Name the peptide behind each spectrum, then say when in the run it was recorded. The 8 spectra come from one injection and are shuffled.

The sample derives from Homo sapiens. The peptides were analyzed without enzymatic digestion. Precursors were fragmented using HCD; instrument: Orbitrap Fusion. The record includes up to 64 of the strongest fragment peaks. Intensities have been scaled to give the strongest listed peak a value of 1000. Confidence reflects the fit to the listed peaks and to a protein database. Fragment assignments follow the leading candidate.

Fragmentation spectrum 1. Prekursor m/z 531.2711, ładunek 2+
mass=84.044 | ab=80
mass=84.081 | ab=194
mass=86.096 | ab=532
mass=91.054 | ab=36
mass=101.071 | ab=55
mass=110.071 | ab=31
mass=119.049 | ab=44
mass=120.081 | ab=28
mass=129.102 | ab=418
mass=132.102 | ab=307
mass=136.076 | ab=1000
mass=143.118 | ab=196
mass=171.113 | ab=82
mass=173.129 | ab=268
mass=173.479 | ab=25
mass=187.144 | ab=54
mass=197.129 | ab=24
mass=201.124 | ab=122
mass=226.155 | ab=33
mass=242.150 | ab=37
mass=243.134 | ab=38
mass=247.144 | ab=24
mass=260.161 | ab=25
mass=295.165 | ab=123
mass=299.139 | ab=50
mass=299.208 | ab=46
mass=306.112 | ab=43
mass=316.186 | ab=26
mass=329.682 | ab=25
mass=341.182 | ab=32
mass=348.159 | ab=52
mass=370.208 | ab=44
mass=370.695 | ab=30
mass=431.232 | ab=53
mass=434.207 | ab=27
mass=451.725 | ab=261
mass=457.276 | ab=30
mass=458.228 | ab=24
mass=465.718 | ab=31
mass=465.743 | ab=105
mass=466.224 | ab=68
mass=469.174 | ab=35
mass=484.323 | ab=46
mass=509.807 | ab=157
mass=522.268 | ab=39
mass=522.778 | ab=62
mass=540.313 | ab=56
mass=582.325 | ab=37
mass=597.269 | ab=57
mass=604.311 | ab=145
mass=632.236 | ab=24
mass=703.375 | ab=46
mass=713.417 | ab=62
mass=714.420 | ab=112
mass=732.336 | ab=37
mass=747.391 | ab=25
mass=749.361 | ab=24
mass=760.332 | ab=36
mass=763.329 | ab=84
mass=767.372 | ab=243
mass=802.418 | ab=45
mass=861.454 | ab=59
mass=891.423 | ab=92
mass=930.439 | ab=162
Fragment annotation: K-NH3 immonium (84.081), L/I immonium (86.096), y1 (132.102), Y immonium (136.076), a2 (143.118), b2 (171.113), y2 (295.165), b3 (299.208), internal TGM(ox) (306.112), internal KTGM(ox) (434.207), b5 (457.276), y3 (458.228), b8^2 (465.718), internal TGM(ox)Y (469.174), prec-H2O^2 (522.268), b6-CH4SO (540.313), b6 (604.311), b7-CH4SO (703.375), b7-H2O (749.361), y6 (763.329), b7 (767.372), y7 (891.423), b8 (930.439)
Proposed sequence: GLKTGM(ox)YYL (near certain)
Recorded at 55.9 min

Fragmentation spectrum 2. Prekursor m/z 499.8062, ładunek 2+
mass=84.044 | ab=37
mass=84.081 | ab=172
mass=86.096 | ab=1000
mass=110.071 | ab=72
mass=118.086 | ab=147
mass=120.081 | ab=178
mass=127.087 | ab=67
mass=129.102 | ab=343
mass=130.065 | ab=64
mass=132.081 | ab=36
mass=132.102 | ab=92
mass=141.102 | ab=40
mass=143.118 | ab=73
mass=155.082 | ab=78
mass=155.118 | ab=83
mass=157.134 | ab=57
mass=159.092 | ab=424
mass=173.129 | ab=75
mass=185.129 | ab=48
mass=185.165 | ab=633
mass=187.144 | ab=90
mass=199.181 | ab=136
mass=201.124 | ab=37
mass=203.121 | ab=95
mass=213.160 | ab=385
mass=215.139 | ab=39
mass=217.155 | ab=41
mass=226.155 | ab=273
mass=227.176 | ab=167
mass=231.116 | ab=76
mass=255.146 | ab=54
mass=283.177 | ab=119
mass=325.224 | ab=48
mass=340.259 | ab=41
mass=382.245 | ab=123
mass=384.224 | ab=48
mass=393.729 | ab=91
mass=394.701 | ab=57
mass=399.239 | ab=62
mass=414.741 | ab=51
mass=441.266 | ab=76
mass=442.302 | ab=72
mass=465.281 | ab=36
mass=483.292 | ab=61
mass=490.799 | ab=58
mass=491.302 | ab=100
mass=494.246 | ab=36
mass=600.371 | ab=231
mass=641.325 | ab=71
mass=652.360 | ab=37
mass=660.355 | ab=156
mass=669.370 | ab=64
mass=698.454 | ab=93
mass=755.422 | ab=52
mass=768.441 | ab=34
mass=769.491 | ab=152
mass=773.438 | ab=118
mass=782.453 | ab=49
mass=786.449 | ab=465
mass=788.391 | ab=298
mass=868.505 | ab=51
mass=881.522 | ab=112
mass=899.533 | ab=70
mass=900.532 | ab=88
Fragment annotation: K-NH3 immonium (84.081), L/I immonium (86.096), y1 (118.086), internal GP-CO (127.087), internal GP (155.082), W immonium (159.092), a2 (185.165), b2 (213.160), y2 (217.155), internal PK (226.155), internal GPK (283.177), internal PKV (325.224), internal GPKV (382.245), internal TGPK (384.224), y7^2 (393.729), b3 (399.239), b8^2 (441.266), y4 (442.302), prec-H2O^2 (490.799), y6 (600.371), y7-H2O (768.441), b7 (782.453), y7 (786.449), b8 (881.522), y8 (899.533)
Proposed sequence: VLWTGPKVV (near certain)
Recorded at 67.3 min

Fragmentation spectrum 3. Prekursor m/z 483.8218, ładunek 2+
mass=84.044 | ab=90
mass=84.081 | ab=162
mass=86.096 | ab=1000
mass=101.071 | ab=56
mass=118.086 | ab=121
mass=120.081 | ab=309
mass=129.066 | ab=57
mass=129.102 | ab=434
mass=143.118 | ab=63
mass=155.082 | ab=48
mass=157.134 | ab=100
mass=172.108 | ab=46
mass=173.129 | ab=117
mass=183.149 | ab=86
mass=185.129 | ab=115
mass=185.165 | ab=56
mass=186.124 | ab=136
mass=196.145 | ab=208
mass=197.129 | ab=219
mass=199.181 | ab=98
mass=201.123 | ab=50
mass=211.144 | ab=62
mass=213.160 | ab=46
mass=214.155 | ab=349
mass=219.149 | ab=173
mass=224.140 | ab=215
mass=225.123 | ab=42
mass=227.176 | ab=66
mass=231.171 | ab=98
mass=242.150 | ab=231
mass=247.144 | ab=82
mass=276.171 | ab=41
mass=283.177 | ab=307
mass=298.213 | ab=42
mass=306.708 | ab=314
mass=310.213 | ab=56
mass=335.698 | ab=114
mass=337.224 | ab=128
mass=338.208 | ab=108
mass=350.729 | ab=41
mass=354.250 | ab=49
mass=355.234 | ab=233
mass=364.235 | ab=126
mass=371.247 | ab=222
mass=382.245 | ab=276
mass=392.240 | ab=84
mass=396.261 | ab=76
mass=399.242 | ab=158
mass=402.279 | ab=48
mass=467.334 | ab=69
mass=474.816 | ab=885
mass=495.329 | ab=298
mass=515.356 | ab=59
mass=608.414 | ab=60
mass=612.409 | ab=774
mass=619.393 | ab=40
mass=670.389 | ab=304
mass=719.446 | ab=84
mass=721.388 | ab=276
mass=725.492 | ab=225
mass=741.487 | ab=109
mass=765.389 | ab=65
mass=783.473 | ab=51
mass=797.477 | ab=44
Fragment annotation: Q-NH3 immonium (84.044), K-NH3 immonium (84.081), L/I immonium (86.096), a1 (101.071), y1 (118.086), internal PG (155.082), internal LP-CO (183.149), internal GK (186.124), internal LL-CO (199.181), internal LP (211.144), y2-H2O (213.160), a2 (214.155), b2-H2O (224.140), b2-NH3 (225.123), internal LL (227.176), y2 (231.171), b2 (242.150), internal PGK (283.177), y6^2 (306.708), b3-H2O (337.224), b3-NH3 (338.208), b3 (355.234), internal PGKV (382.245), internal LPGK (396.261), prec-H2O^2 (474.816), internal PGKVL (495.329), y5 (515.356), y6 (612.409), b6-H2O (619.393), b7-NH3 (719.446), y7 (725.492)
Proposed sequence: QLLPGKVLV (near certain)
Recorded at 68.4 min

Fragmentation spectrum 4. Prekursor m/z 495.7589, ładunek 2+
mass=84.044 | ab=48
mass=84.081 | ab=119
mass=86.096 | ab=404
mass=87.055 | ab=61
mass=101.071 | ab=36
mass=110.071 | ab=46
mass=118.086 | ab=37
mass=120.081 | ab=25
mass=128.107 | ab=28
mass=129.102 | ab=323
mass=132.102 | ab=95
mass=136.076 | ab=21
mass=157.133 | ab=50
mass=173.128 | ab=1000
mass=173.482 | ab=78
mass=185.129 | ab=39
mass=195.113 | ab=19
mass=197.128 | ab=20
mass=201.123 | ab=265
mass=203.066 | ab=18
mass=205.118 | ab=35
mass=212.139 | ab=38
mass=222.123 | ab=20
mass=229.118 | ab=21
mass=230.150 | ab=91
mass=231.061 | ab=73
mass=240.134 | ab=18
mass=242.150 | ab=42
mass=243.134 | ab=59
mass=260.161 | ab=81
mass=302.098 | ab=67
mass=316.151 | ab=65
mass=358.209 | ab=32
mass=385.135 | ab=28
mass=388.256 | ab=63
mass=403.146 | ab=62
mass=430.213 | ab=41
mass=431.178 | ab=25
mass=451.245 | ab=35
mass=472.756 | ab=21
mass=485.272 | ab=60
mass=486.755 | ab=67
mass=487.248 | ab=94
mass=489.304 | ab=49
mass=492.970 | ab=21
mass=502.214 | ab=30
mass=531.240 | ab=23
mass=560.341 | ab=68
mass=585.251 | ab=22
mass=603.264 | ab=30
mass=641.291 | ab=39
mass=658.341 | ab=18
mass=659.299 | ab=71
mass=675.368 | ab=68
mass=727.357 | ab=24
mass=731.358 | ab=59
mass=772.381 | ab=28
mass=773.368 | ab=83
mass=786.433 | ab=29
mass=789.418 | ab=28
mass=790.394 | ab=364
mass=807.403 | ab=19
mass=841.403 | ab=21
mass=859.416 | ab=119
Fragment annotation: Q-NH3 immonium (84.044), K-NH3 immonium (84.081), L/I immonium (86.096), Q immonium (101.071), y1 (132.102), a2 (173.128), b2 (201.123), internal DD-CO (203.066), internal TK-H2O (212.139), internal LD (229.118), internal TK (230.150), internal DD (231.061), y2-H2O (242.150), y2-NH3 (243.134), y2 (260.161), internal DDA (302.098), b3 (316.151), internal TKQ (358.209), y3 (388.256), internal DDAT (403.146), b8^2 (430.213), b4 (431.178), prec-H2O^2 (486.755), prec-NH3^2 (487.248), y4 (489.304), b5 (502.214), y5 (560.341), b6-H2O (585.251), b6 (603.264), y6-NH3 (658.341), y6 (675.368), b7 (731.358), y7-H2O (772.381), y7-NH3 (773.368), y7 (790.394), b8-H2O (841.403), b8 (859.416)
Proposed sequence: SLDDATKQL (near certain)
Recorded at 43.4 min

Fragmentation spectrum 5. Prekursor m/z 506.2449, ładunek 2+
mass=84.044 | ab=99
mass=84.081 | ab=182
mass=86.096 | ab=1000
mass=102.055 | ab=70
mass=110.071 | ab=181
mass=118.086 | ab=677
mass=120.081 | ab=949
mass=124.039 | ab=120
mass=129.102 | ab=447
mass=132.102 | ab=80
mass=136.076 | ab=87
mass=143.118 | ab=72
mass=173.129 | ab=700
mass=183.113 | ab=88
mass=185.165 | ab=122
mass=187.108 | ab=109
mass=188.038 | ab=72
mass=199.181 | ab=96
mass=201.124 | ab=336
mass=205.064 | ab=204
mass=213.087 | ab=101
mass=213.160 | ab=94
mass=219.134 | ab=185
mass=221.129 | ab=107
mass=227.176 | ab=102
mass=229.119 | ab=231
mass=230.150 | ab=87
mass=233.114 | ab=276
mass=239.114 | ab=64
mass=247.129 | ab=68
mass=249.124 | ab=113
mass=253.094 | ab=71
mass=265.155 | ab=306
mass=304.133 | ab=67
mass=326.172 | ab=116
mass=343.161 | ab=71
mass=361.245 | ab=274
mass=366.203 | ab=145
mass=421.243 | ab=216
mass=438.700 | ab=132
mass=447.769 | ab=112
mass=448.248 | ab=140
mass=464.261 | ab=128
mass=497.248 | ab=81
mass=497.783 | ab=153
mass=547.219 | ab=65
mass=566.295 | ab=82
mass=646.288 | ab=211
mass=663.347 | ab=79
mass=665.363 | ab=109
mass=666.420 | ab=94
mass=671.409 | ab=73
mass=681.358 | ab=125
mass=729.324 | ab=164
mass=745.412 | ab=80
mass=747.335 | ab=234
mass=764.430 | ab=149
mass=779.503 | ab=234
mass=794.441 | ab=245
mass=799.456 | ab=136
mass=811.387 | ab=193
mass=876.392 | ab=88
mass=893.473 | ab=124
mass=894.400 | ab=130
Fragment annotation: Q-NH3 immonium (84.044), y1 (118.086), F immonium (120.081), b2 (205.064), y2 (265.155), b3 (304.133), internal VQD (343.161), y3 (366.203), b5 (547.219), b6 (646.288), b7-H2O (729.324), b7 (747.335), b8-H2O (876.392), b8 (894.400)
Proposed sequence: GM(ox)VQDVTFV (near certain)
Probable co-eluting peptide: SILHDVVEV/2 at m/z 505.78, with b2 (201.124), y2 (247.129), b5 (566.295), b6 (665.363), b7 (764.430), b8 (893.473)
Recorded at 69.7 min

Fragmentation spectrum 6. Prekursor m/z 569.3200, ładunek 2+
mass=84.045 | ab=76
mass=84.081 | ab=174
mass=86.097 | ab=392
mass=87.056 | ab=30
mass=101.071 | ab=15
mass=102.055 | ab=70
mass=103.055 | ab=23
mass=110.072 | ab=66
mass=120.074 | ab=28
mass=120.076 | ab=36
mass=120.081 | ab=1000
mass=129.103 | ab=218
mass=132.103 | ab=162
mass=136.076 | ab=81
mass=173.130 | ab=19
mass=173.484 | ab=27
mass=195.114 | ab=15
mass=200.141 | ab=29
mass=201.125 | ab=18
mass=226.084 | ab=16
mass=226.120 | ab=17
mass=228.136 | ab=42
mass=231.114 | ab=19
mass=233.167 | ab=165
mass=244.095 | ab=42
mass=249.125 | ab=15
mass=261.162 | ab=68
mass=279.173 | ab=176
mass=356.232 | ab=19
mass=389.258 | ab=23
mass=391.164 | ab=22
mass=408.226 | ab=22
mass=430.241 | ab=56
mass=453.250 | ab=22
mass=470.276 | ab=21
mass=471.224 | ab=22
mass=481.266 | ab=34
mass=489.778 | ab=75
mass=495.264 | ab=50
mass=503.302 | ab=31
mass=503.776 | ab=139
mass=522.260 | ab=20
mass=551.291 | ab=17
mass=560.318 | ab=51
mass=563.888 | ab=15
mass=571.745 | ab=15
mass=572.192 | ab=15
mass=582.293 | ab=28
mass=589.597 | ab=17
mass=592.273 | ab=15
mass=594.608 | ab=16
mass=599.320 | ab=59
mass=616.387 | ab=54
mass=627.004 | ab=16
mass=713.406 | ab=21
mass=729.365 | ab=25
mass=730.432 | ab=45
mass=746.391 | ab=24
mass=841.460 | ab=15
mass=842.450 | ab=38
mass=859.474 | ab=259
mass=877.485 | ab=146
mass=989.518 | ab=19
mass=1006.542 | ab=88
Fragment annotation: E-H2O immonium (84.045), K-NH3 immonium (84.081), L/I immonium (86.097), N immonium (87.056), E immonium (102.055), F immonium (120.081), y1 (132.103), internal NL-CO (200.141), internal NE-H2O (226.084), internal NL (228.136), a2 (233.167), internal NE (244.095), b2 (261.162), y2 (279.173), internal LKN (356.232), b3 (389.258), internal NEF (391.164), b7^2 (430.241), internal KNLN (470.276), internal NLNE (471.224), b8-NH3^2 (495.264), b4 (503.302), b8^2 (503.776), y4 (522.260), prec-H2O^2 (560.318), b5 (616.387), b6-NH3 (713.406), b6 (730.432), b7-H2O (841.460), b7-NH3 (842.450), b7 (859.474), y7 (877.485), b8-NH3 (989.518), b8 (1006.542)
Proposed sequence: FLKNLNEFL (near certain)
Recorded at 84.1 min

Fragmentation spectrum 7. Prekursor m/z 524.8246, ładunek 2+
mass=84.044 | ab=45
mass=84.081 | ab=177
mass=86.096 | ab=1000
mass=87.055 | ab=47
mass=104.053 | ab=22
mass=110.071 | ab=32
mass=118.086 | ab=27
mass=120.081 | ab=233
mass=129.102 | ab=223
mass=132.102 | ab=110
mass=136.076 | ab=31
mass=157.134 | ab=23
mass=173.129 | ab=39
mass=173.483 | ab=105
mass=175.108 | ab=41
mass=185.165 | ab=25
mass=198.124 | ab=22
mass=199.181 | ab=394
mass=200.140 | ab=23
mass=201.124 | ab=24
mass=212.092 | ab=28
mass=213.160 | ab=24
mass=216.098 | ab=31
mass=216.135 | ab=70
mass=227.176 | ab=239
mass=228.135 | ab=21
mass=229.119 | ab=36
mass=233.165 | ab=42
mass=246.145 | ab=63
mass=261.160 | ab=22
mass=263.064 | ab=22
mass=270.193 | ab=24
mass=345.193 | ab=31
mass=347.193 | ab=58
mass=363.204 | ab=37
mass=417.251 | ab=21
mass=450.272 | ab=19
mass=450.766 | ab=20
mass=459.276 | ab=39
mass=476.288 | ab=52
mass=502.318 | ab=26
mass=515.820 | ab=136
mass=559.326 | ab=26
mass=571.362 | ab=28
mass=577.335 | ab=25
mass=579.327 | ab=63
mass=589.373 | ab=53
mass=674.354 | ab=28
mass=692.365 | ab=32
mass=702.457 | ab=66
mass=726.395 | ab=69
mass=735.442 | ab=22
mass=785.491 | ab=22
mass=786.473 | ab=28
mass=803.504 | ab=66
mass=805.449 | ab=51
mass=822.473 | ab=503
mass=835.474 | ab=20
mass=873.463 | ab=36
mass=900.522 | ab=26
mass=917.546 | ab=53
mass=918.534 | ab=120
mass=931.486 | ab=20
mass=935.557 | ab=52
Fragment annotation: K-NH3 immonium (84.081), L/I immonium (86.096), N immonium (87.055), F immonium (120.081), y1 (132.102), internal LS-CO (173.129), internal SK-H2O (198.124), a2 (199.181), internal LS (201.124), internal TN (216.098), internal SK (216.135), b2 (227.176), y2-H2O (228.135), y2-NH3 (229.119), internal FL-CO (233.165), y2 (246.145), internal FL (261.160), internal SKF-H2O (345.193), y3 (347.193), internal SKF (363.204), b8-H2O^2 (450.272), b8-NH3^2 (450.766), b8^2 (459.276), internal LSKF (476.288), prec-H2O^2 (515.820), b5-H2O (571.362), b5 (589.373), b6 (702.457), y6 (735.442), b7-H2O (785.491), b7-NH3 (786.473), b7 (803.504), y7-NH3 (805.449), y7 (822.473), b8-NH3 (900.522), b8 (917.546), y8-NH3 (918.534), y8 (935.557)
Proposed sequence: LLSKFLTNL (near certain)
Recorded at 82.3 min

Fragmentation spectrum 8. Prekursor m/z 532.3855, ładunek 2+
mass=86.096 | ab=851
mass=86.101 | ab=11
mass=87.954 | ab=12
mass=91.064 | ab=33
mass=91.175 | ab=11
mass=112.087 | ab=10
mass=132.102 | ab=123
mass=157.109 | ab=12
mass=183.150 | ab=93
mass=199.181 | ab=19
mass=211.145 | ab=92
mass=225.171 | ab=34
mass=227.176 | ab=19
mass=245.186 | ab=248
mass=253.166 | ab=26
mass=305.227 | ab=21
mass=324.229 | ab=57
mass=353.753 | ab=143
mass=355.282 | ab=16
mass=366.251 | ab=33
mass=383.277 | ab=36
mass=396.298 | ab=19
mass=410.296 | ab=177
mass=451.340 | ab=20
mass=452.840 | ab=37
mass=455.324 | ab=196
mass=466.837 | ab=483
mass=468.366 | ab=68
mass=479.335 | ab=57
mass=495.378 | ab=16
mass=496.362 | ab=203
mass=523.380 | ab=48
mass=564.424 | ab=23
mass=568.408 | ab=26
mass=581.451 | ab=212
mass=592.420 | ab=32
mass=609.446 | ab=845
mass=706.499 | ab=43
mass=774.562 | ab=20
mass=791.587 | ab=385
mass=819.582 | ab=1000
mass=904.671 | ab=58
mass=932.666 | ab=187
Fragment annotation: L/I immonium (86.096), R-NH3 immonium (112.087), y1 (132.102), internal LP-CO (183.150), internal LP (211.145), y2-H2O (227.176), y2 (245.186), b2-NH3 (253.166), b5^2 (305.227), internal LLP (324.229), b6^2 (353.753), a3 (355.282), b3-NH3 (366.251), b3 (383.277), b7^2 (410.296), y4 (455.324), b8^2 (466.837), a4 (468.366), b4-NH3 (479.335), b4 (496.362), prec-H2O^2 (523.380), y5 (568.408), a5 (581.451), b5-NH3 (592.420), b5 (609.446), b6 (706.499), a7 (791.587), b7 (819.582), a8 (904.671), b8 (932.666)
Proposed sequence: RLLLLPLLL (near certain)
Recorded at 110.7 min